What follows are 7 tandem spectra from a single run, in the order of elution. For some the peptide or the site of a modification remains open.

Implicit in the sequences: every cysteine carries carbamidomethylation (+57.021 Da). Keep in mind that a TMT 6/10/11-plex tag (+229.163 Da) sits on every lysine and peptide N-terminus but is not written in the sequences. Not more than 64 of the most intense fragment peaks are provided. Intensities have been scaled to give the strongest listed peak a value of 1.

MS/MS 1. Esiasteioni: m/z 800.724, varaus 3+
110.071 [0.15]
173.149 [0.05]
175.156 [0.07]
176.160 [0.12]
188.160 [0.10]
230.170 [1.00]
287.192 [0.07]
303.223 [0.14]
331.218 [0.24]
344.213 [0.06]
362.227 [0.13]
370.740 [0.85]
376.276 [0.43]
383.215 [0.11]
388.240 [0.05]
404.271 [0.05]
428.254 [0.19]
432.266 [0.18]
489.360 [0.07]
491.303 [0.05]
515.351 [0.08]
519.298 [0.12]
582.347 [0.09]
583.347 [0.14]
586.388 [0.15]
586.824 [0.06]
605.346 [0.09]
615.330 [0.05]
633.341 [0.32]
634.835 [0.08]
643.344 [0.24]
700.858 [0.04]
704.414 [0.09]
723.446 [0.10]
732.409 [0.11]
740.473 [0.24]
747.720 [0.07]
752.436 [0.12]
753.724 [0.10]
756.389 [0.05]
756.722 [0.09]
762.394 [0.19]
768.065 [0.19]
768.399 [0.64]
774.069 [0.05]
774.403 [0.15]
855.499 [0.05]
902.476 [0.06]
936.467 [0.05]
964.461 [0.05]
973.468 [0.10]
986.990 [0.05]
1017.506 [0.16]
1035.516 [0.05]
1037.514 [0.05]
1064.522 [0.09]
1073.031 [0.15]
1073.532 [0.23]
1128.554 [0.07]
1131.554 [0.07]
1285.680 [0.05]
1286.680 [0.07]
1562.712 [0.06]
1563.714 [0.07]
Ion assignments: 376.276 = y1 | 740.473 = y4 | 370.740 = y4 2+ | 855.499 = y5 | 428.254 = y5 2+ | 1285.680 = y9 | 643.344 = y9 2+ | 700.858 = y10 2+ | 331.218 = b1 | 432.266 = b2 | 519.298 = b3 | 633.341 = b4 | 732.409 = b5 | 515.351 = y2-NH3 | 586.388 = y3-NH3 | 723.446 = y4-NH3 | 362.227 = y4-NH3 2+ | 634.835 = y9-NH3 2+ | 1563.714 = y11-H2O | 615.330 = b4-H2O | 902.476 = b7-H3PO4 | 1017.506 = b8-H3PO4 | 1131.554 = b9-H3PO4 | 1562.712 = b13-H3PO4 | 303.223 = a1 | 404.271 = a2 | 491.303 = a3 | 605.346 = a4 | 704.414 = a5 | 768.065 = p-H3PO4 3+ | 110.071 = H immonium | 230.170 = intact tag | 1286.680 = y9 isotope
Ranked matches: {"TTSNVST(ph)N(deam)NTTNDHARK": "fairly high"}
Mods: phosphorylation on T7 and deamidation on N8; Formula: C88[13C]8H161N28[15N]2O39P; Monoisotopic mass: 2399.1484 Da; Bond coverage: 10 of 16; Species: Plasmodium falciparum; Residues whose order the peaks leave open: S6-T7, N9-N12, H14-R16

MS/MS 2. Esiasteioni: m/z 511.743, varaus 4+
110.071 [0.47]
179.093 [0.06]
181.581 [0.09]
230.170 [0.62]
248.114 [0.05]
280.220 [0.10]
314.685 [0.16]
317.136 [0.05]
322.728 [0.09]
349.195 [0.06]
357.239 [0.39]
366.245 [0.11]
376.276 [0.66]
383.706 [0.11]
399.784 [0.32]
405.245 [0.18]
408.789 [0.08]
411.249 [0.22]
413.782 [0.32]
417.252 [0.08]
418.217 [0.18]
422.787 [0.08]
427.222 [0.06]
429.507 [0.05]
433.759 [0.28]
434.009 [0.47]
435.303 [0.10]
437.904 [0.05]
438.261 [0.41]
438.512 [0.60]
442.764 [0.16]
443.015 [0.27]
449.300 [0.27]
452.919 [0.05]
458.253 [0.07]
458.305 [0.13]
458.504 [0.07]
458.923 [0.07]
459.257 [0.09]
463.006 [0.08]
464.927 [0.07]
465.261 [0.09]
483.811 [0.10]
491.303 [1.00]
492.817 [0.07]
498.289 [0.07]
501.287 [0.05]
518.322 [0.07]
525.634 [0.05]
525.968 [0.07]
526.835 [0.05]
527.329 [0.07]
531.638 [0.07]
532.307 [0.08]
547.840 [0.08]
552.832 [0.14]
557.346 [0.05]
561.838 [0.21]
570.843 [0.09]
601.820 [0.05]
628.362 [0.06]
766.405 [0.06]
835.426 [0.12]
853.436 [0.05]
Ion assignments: 376.276 = y1 | 491.303 = y2 | 628.362 = y3 | 314.685 = y3 2+ | 322.728 = b2 2+ | 498.289 = b5 2+ | 349.195 = y4-H3PO4 2+ | 357.239 = b3-H3PO4 2+ | 413.782 = b4-H3PO4 2+ | 449.300 = b5-H3PO4 2+ | 492.817 = b6-H3PO4 2+ | 110.071 = H immonium | 230.170 = intact tag
Ranked matches: {"KGS(ph)IASS(ph)S(ph)HDK": "fairly high", "KGS(ph)IAS(ph)SS(ph)HDK": "very low"}
Mods: phosphorylation on S3, phosphorylation on S7 and phosphorylation on S8; Formula: C69[13C]12H140N18[15N]3O33P3; Monoisotopic mass: 2042.9449 Da; Bond coverage: 5 of 10; Species: Plasmodium falciparum; Residues whose order the peaks leave open: K1-G2, S3-A5, S6-S8

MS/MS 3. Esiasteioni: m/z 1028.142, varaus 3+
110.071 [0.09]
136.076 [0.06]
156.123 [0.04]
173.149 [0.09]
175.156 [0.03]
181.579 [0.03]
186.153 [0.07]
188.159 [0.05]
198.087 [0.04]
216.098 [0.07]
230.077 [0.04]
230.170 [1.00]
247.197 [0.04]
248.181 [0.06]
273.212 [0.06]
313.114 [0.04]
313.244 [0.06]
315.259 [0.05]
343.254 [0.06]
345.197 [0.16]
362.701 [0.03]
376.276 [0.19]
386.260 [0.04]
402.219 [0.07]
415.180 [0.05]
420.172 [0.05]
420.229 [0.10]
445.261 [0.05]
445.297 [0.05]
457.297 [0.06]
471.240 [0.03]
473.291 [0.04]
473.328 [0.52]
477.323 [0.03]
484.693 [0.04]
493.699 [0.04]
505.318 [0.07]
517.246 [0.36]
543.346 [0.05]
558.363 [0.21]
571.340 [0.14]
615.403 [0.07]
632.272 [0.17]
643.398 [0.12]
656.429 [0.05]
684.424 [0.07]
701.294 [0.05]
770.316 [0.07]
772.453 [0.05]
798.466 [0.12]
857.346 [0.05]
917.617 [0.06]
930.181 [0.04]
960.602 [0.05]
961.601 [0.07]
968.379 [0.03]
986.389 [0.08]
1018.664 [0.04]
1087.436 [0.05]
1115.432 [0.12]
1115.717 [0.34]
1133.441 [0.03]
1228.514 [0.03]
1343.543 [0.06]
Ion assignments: 376.276 = y1 | 473.328 = y2 | 917.617 = y4 | 1018.664 = y5 | 1115.717 = y6 | 558.363 = y6 2+ | 345.197 = b1 | 402.219 = b2 | 517.246 = b3 | 632.272 = b4 | 701.294 = b5-H3PO4 | 643.398 = int(PTSK) | 230.170 = intact tag
Ranked matches: {"DGN(deam)DS(ph)S(ph)SEELDNTNVPTSKPK": "fairly high"}
Mods: deamidation on N3, phosphorylation on S5 and phosphorylation on S6; Formula: C113[13C]12H205N28[15N]3O54P2; Monoisotopic mass: 3081.4037 Da; Bond coverage: 9 of 20; Species: Plasmodium falciparum; Residues whose order the peaks leave open: S5-V15, S18-K19

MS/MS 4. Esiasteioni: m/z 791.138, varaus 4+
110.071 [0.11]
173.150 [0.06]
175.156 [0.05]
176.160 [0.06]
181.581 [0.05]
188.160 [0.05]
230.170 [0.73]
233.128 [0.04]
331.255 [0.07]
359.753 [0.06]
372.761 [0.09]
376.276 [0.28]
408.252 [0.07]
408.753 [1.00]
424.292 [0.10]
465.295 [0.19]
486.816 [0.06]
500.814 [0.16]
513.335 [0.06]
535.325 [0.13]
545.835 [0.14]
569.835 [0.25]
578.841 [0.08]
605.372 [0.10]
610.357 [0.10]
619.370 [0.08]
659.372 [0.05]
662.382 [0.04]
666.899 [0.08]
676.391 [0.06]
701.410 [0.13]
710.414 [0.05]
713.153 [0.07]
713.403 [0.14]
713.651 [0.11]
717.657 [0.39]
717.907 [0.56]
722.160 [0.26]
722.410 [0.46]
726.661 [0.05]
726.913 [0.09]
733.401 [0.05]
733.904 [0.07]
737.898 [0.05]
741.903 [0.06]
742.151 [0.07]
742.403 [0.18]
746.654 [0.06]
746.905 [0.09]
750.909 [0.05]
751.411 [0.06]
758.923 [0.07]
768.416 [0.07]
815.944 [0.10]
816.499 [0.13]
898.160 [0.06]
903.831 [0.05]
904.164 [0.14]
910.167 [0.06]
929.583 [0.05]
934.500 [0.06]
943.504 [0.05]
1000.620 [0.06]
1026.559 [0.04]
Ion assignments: 376.276 = y1 | 424.292 = y3 2+ | 545.835 = y5 2+ | 610.357 = y6 2+ | 666.899 = y7 2+ | 816.499 = b3 | 408.753 = b3 2+ | 929.583 = b4 | 465.295 = b4 2+ | 1000.620 = b5 | 500.814 = b5 2+ | 701.410 = y8-H3PO4 2+ | 758.923 = y9-H3PO4 2+ | 815.944 = y10-H3PO4 2+ | 535.325 = b6-H3PO4 2+ | 230.170 = intact tag
Ranked matches: {"KNDLAS(ph)S(ph)VNDS(ph)IENENKK": "high"}
Mods: phosphorylation on S6, phosphorylation on S7 and phosphorylation on S11; Formula: C113[13C]16H220N29[15N]4O51P3; Monoisotopic mass: 3160.5267 Da; Bond coverage: 8 of 17; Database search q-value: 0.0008; Species: Plasmodium falciparum; Residues whose order the peaks leave open: K1-D3, S6-S11, N14-E15, N16-K17

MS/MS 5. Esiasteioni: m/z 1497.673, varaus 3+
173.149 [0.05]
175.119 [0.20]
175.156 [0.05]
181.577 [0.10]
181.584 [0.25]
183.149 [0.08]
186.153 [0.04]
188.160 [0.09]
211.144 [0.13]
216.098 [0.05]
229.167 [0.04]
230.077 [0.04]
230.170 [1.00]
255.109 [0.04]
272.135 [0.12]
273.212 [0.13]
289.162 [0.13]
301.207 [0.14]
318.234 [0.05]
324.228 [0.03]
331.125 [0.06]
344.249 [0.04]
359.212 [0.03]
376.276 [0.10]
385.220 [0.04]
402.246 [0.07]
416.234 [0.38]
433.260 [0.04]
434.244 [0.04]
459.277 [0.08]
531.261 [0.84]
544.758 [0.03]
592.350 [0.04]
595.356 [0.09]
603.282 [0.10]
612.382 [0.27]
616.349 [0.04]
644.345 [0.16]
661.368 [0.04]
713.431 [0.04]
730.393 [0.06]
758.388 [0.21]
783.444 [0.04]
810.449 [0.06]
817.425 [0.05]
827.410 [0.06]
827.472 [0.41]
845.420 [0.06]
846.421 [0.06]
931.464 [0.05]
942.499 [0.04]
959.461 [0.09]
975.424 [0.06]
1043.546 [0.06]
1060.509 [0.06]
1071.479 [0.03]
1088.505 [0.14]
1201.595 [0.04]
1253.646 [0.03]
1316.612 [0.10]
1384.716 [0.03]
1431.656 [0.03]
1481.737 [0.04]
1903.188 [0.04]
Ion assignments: 175.119 = y1 | 289.162 = y2 | 402.246 = y3 | 612.382 = y5 | 713.431 = y6 | 827.472 = y7 | 942.499 = y8 | 1043.546 = y9 | 1384.716 = y12 | 301.207 = b1 | 416.234 = b2 | 531.261 = b3 | 644.345 = b4 | 758.388 = b5 | 845.420 = b6 | 959.461 = b7 | 1088.505 = b8 | 1201.595 = b9 | 1316.612 = b10 | 272.135 = y2-NH3 | 385.220 = y3-NH3 | 595.356 = y5-NH3 | 810.449 = y7-NH3 | 1253.646 = y11-NH3 | 1481.737 = y13-NH3 | 1431.656 = y22-H3PO4 2+ | 827.410 = b6-H2O | 1071.479 = b8-NH3 | 273.212 = a1 | 616.349 = a4 | 730.393 = a5 | 817.425 = a6 | 931.464 = a7 | 1060.509 = a8 | 183.149 = int(PL-CO) | 211.144 = int(PL) | 216.098 = int(NT) | 230.077 = int(DN) | 324.228 = int(PLI) | 331.125 = int(SNE) | 230.170 = intact tag | 846.421 = b6 isotope
Ranked matches: {"ADDLNSNELDNTLS(ph)VS(ph)KT(ph)FDDNNNLTDNTPLINR": "very low", "ADDLNSNELDNT(ph)LS(ph)VS(ph)KTFDDNNNLTDNTPLINR": "very low", "ADDLNSNELDNT(ph)LSVS(ph)KT(ph)FDDNNNLTDNTPLINR": "very low", "ADDLNSNELDNT(ph)LS(ph)VSKT(ph)FDDNNNLTDNTPLINR": "very low"}
Species: Plasmodium falciparum

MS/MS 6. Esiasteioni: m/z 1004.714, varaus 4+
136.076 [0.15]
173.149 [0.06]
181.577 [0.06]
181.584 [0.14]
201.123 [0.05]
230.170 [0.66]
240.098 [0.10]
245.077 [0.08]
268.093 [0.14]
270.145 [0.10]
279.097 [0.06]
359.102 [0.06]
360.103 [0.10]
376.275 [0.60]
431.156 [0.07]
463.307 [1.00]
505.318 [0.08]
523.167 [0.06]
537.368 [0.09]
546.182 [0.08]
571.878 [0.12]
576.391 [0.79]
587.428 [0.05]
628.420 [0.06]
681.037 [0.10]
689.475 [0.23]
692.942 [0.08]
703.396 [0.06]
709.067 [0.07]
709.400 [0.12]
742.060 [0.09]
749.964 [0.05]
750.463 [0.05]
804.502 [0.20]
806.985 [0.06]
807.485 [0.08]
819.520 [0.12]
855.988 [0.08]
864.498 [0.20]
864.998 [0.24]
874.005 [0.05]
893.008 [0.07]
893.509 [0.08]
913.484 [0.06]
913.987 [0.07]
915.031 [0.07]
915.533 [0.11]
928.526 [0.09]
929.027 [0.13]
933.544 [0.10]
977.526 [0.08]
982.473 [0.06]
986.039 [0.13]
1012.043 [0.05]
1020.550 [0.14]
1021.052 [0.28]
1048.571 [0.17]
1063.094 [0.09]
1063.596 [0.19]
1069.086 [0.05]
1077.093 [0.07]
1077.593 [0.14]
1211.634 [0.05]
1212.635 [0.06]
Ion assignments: 376.275 = y1 | 463.307 = y2 | 576.391 = y3 | 689.475 = y4 | 804.502 = y5 | 933.544 = y6 | 1048.571 = y7 | 1211.634 = y8 | 587.428 = b1 | 537.368 = b3 2+ | 913.484 = b9 2+ | 915.533 = y6-H2O | 571.878 = b4-H3PO4 2+ | 628.420 = b5-H3PO4 2+ | 692.942 = b6-H3PO4 2+ | 749.964 = b7-H3PO4 2+ | 806.985 = b8-H3PO4 2+ | 864.498 = b9-H3PO4 2+ | 893.008 = b10-H3PO4 2+ | 928.526 = b11-H3PO4 2+ | 986.039 = b12-H3PO4 2+ | 201.123 = int(LS) | 245.077 = int(DE) | 279.097 = int(YD) | 360.103 = int(DED) | 523.167 = int(YDED) | 136.076 = Y immonium | 230.170 = intact tag | 750.463 = b7-H3PO4 2+ isotope | 807.485 = b8-H3PO4 2+ isotope | 864.998 = b9-H3PO4 2+ isotope | 893.509 = b10-H3PO4 2+ isotope | 913.987 = b9 2+ isotope | 929.027 = b11-H3PO4 2+ isotope | 1212.635 = y8 isotope
Ranked matches: {"KKES(ph)LENNDGADS(ph)ICS(ph)EYDEDILSK": "fairly high"}
Mods: phosphorylation on S4, phosphorylation on S13 and phosphorylation on S16; Formula: C149[13C]16H270N35[15N]4O67P3S; Monoisotopic mass: 4014.8271 Da; Bond coverage: 11 of 24; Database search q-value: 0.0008; Species: Plasmodium falciparum; Residues whose order the peaks leave open: K2-E3, S4-D9, G10-E17

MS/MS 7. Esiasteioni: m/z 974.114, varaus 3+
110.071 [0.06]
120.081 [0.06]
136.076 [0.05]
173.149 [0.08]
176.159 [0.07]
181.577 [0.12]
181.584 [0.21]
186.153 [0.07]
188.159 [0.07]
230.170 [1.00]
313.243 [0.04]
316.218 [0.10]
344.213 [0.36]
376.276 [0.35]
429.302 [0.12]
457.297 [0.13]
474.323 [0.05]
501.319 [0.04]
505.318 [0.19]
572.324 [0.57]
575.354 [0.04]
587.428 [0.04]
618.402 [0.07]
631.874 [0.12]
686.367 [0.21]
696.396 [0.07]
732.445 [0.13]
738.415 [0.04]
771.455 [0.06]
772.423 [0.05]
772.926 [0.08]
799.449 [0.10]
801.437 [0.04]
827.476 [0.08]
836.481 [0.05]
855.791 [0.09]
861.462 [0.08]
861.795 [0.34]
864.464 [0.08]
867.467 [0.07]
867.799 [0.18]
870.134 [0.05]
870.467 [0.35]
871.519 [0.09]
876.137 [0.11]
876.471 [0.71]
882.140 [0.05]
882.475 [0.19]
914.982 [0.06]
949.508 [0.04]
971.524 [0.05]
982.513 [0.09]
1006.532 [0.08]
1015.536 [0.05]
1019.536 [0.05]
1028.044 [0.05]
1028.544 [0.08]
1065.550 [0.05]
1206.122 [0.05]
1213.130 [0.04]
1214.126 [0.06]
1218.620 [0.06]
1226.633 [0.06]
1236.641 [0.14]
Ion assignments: 376.276 = y1 | 505.318 = y2 | 618.402 = y3 | 732.445 = y4 | 501.319 = y6 2+ | 631.874 = y8 2+ | 696.396 = y9 2+ | 344.213 = b1 | 457.297 = b2 | 572.324 = b3 | 686.367 = b4 | 799.449 = b5 | 871.519 = y5-NH3 | 982.513 = b7-H3PO4 | 316.218 = a1 | 429.302 = a2 | 771.455 = a5 | 120.081 = F immonium | 230.170 = intact tag
Ranked matches: {"NLDNIS(ph)NT(ph)S(ph)TENFLRNIEK": "low", "NLDNIS(ph)NTS(ph)T(ph)ENFLRNIEK": "very low", "NLDNIS(ph)NT(ph)ST(ph)ENFLRNIEK": "very low", "NLDNISNT(ph)S(ph)T(ph)ENFLRNIEK": "very low"}
Species: Plasmodium falciparum

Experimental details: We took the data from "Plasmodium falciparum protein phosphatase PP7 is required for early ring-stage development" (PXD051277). Organism: Plasmodium falciparum 3D7. The sample: strain: 3D7 DiCre PP7-HA:loxP; material: schizonts (saponin-lysed parasite pellet); medium: RPMI 1640 with Albumax II in human erythrocytes; extract: SMOAC phosphopeptide enrichment, basic reversed-phase fractionation; tmt channels: vehicle (DMSO) vs rapamycin-induced PP7 disruption, 5 each; fraction: fraction 4. For digestion, trypsin was used. Fragmentation: HCD; instrument: Orbitrap Eclipse.